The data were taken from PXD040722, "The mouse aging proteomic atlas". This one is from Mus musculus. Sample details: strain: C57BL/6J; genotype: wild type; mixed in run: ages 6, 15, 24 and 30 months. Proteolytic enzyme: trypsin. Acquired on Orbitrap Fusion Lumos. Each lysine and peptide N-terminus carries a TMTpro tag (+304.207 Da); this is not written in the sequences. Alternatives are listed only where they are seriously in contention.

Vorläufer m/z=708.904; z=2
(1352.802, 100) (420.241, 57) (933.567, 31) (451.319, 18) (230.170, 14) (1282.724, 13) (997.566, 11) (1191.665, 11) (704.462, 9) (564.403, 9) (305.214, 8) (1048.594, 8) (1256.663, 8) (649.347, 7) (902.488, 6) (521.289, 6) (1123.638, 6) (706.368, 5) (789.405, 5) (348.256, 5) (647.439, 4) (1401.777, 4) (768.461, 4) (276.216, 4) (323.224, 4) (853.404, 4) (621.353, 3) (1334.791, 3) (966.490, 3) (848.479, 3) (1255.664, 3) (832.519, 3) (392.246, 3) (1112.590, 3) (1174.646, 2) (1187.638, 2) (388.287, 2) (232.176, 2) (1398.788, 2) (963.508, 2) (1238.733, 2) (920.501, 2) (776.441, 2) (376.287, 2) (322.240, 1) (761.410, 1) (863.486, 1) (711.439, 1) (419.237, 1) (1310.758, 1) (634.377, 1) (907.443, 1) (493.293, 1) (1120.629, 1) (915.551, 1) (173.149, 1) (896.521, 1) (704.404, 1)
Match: N(+0.98)TQGM(+15.99)LK
Match probability: 0.99
Modified residues: deamidation on N1 and oxidation on M5
Chemical formula: C48[13C]14H107N11[15N]4O19S
Monoisotopic mass: 1415.7939 Da
Cleavages seen: 6 of 6
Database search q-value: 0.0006
Protein match: Myosin-4 (Myh4, Q5SX39)
Position in protein: 1649-1655
Protein's organism: Mus musculus
Stretches of unproven order: none
Peaks accounted for:
mz,ion
420.241,b1
933.567,y6-CH4SO
451.319,y1
997.566,y6
704.462,y4-CH4SO
564.403,y2
305.214,cleaved tag
649.347,b3
902.488,b6-CH4SO
521.289,b2
706.368,b4
789.405,b5-CH4SO
647.439,y3-CH4SO
768.461,y4
853.404,b5
621.353,a3
966.490,b6
832.519,y5-CH4SO
392.246,a1
711.439,y3
493.293,a2
896.521,y5